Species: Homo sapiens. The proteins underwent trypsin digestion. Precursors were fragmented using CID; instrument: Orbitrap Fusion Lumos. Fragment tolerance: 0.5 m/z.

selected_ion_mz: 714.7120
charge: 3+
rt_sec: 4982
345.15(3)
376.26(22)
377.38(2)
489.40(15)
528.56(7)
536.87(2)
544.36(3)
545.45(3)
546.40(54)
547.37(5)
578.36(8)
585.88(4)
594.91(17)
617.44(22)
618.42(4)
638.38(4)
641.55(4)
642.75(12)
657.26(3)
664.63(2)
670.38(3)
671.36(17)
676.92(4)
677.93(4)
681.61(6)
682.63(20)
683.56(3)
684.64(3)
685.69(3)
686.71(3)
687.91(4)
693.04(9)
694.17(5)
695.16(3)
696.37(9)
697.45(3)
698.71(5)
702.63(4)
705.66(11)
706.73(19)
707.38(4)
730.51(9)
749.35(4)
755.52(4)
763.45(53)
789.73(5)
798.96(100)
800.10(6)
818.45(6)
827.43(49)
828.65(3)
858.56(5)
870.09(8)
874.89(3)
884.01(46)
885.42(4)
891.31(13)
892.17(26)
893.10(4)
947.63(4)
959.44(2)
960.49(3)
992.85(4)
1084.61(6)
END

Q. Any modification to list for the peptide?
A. Yes, it has a TMT 6/10/11-plex tag on the N-terminus, carbamidomethylation on C1 and a TMT 6/10/11-plex tag on K16.

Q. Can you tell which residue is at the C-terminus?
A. It is lysine (K).

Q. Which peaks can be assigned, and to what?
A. 376.26 is y1, 489.40 is y2, 546.40 is y3, 617.44 is y4, 730.51 is y5, 858.56 is y7, 578.36 is b8++, 642.75 is b9++, 671.36 is b10++, 706.73 is b11++, 763.45 is b12++, 884.01 is b15++, 798.96 is y13++ or b13++, 827.43 is y14++ or b14++, 377.38 is y1 M+1, 547.37 is y3 M+1, 618.42 is y4 M+1

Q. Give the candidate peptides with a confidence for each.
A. (tmt)-C(cam)VGHEEDVEGALAGLK(tmt), probability 99%

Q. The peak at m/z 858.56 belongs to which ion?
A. m/z 858.56 is y7: the last 7 residues (GALAGLK), charge 1+.

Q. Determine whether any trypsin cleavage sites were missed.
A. No, none.